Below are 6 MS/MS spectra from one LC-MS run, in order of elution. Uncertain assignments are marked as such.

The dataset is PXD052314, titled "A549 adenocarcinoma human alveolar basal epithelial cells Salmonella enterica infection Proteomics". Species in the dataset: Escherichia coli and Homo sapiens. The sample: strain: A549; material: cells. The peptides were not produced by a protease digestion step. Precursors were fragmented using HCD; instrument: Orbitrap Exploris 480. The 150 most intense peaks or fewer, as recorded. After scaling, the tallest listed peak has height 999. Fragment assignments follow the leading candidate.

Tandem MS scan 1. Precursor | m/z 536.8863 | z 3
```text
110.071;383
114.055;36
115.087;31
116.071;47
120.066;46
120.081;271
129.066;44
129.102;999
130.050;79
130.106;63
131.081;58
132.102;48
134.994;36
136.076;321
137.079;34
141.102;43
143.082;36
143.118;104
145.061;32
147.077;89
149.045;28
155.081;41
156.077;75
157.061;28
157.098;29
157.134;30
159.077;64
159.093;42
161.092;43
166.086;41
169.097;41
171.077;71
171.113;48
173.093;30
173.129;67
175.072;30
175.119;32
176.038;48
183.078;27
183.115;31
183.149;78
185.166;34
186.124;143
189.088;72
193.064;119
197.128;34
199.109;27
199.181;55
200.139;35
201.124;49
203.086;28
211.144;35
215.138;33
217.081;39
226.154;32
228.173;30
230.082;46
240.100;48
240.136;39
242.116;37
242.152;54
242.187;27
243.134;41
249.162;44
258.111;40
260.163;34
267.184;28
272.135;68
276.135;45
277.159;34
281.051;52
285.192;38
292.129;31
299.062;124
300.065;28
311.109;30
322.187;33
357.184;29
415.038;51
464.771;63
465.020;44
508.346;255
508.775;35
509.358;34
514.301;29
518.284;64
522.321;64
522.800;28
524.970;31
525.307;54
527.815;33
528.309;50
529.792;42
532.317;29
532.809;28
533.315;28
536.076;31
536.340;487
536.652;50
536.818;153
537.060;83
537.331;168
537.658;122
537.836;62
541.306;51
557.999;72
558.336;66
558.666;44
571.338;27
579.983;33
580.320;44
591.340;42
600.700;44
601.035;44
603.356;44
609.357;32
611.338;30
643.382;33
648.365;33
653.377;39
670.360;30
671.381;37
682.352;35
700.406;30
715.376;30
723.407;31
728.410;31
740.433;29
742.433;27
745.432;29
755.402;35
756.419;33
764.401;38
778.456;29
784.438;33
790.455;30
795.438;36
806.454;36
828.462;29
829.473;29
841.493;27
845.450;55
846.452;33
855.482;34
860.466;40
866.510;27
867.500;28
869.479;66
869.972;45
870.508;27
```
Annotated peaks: none made
First choice: unassigned

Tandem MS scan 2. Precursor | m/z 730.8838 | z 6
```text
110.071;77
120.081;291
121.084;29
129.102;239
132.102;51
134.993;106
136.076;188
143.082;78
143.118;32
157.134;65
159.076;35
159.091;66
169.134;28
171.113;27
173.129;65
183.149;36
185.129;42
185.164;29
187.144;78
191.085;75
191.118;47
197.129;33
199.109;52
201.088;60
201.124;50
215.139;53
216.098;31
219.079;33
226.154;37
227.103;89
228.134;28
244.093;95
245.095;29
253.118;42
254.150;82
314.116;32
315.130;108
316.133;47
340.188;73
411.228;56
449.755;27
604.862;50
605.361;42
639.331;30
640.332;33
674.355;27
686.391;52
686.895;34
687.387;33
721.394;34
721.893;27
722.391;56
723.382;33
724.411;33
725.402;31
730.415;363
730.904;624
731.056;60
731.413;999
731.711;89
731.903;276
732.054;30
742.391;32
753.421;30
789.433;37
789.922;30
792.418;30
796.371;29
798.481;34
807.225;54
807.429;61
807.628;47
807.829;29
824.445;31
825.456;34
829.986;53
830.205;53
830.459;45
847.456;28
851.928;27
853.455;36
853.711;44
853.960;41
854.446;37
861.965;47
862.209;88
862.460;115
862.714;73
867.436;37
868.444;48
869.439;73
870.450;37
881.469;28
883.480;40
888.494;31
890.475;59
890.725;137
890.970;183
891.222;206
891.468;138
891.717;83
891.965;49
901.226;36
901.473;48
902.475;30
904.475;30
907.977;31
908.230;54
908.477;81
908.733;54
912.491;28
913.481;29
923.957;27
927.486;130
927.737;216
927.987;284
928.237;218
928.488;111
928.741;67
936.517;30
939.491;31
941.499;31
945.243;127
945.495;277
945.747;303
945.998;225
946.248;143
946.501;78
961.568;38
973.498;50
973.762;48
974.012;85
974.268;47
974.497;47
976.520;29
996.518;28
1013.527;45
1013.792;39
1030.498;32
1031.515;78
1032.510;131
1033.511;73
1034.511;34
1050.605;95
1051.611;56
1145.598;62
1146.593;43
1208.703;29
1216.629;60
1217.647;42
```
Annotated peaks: none made
First choice: unidentified

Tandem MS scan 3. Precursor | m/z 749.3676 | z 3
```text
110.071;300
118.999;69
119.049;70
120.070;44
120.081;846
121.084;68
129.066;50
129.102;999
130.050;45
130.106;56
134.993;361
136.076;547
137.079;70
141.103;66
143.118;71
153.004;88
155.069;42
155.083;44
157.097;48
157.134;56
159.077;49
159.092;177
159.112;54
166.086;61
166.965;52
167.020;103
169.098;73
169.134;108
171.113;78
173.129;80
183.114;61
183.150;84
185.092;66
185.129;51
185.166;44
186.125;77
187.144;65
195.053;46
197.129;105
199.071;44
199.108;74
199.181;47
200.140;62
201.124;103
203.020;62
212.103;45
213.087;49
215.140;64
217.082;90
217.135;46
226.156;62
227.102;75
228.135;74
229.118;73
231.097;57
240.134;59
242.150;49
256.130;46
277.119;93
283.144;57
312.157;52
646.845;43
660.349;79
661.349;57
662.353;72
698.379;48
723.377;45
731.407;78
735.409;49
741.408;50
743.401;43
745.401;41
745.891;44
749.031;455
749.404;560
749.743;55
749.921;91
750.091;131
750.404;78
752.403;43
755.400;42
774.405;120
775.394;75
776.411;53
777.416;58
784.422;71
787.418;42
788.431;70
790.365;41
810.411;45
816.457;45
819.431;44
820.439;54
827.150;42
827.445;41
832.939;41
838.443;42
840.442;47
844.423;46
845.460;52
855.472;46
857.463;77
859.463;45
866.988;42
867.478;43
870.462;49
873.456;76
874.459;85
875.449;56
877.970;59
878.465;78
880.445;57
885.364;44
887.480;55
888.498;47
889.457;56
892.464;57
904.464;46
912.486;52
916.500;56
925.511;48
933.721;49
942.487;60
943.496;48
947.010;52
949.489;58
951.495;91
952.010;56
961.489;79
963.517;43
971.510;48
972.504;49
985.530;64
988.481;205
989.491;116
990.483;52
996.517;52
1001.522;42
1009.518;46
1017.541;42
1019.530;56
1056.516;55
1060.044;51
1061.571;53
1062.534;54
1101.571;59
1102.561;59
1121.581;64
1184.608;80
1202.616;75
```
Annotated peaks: none made
First choice: no reliable match

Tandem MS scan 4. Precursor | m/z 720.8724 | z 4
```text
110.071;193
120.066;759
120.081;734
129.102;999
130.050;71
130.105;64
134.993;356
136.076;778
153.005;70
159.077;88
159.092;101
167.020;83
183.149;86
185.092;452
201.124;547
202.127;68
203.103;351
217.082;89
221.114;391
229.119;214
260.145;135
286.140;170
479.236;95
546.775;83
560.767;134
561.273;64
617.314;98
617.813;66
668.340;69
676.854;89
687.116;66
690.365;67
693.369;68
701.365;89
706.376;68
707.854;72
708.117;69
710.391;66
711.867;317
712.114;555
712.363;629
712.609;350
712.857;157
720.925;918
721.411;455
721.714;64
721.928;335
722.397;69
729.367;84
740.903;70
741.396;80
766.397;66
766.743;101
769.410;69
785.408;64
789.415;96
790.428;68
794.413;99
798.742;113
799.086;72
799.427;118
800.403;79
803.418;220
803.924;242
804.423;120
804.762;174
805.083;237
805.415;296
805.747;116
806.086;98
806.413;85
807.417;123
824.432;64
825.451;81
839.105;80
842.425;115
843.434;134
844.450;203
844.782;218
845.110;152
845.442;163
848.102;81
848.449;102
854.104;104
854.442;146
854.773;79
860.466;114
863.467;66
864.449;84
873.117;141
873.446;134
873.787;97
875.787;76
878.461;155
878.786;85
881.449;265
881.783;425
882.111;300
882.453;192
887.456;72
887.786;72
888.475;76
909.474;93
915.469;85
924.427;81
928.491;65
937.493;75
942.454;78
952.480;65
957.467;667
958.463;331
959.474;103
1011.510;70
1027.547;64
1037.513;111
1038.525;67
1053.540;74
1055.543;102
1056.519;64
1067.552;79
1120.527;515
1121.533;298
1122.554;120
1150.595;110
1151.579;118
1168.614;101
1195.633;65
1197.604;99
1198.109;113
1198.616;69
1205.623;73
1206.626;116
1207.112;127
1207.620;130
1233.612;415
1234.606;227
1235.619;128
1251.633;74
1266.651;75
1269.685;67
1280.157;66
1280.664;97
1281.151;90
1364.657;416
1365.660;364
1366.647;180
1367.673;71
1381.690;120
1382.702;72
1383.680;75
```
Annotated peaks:
mz,ion
120.066,y1
221.114,y2
824.432,y14^2
229.119,b2
741.396,b7
842.425,b8
957.467,b9
479.236,b9^2
1120.527,b10
560.767,b10^2
1233.612,b11
617.314,b11^2
1364.657,b12
803.418,b14^2
1206.626,b21^2
1280.157,b22^2
887.456,b23^3
203.103,y2-18
1011.510,y17-17^2
794.413,b14-18^2
1197.604,b21-18^2
201.124,a2
1205.623,a11
217.082,internal-TD
260.145,internal-MK
120.081,Imm-F
136.076,Imm-Y
202.127,a2 13C
561.273,b10^2 13C
617.813,b11^2 13C
803.924,b14^2 13C
804.423,b14^2 13C2
887.786,b23^3 13C
958.463,b9 13C
959.474,b9 13C2
1121.533,b10 13C
1198.109,b21-18^2 13C
1198.616,b21-18^2 13C2
1234.606,b11 13C
1235.619,b11 13C2
1280.664,b22^2 13C
1365.660,b12 13C
First choice: DLAGRDLTDYLMKILTERGYSFTTT
Match confidence: 90%
PTMs: none
Elemental formula: C127H202N32O42S
Residues whose order the peaks leave open: D1-L2, A3-L7, K13-I14, L15-S21

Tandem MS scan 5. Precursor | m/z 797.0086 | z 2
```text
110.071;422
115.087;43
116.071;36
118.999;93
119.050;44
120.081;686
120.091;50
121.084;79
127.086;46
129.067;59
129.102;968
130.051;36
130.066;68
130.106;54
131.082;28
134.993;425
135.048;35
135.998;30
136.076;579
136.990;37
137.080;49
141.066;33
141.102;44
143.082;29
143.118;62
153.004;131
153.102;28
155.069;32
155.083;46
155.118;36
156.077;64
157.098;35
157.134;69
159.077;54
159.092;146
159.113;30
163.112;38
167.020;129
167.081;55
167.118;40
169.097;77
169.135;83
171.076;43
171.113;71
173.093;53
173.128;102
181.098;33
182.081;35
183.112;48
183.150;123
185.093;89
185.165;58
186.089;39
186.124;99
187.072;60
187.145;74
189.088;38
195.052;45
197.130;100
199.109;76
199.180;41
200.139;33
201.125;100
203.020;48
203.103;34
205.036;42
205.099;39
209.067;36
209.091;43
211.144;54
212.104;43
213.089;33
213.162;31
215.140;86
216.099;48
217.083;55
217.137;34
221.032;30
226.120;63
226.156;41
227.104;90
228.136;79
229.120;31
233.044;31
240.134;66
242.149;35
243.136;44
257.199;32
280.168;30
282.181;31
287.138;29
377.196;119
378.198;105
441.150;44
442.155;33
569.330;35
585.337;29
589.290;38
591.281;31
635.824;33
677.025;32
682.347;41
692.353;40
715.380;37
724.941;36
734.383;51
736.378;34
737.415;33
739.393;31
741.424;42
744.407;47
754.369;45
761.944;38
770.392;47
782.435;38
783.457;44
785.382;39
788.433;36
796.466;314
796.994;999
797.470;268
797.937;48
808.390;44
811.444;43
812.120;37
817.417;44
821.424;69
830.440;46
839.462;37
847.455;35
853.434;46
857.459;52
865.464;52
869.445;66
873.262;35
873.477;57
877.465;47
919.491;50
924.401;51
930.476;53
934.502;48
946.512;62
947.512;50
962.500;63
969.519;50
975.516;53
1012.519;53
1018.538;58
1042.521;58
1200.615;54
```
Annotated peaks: none made
First choice: not identified

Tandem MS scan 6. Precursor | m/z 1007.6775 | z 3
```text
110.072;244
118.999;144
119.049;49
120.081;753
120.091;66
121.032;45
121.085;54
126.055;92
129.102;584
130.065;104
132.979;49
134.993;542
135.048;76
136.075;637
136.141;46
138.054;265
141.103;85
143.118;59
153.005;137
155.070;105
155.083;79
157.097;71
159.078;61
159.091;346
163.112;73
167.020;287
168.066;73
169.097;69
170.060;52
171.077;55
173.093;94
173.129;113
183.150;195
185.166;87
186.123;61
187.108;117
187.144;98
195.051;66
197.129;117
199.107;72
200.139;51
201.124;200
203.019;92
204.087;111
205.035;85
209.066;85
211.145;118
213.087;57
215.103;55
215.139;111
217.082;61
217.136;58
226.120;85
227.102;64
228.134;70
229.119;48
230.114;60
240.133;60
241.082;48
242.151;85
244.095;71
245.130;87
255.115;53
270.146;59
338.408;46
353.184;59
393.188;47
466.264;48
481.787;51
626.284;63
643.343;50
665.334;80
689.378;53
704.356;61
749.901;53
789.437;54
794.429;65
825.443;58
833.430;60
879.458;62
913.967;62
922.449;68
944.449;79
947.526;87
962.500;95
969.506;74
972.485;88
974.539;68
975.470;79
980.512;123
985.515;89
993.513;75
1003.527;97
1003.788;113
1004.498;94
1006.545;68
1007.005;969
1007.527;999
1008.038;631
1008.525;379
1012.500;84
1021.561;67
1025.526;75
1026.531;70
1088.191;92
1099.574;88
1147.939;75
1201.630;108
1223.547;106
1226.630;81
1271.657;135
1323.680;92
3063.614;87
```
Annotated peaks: none made
First choice: none found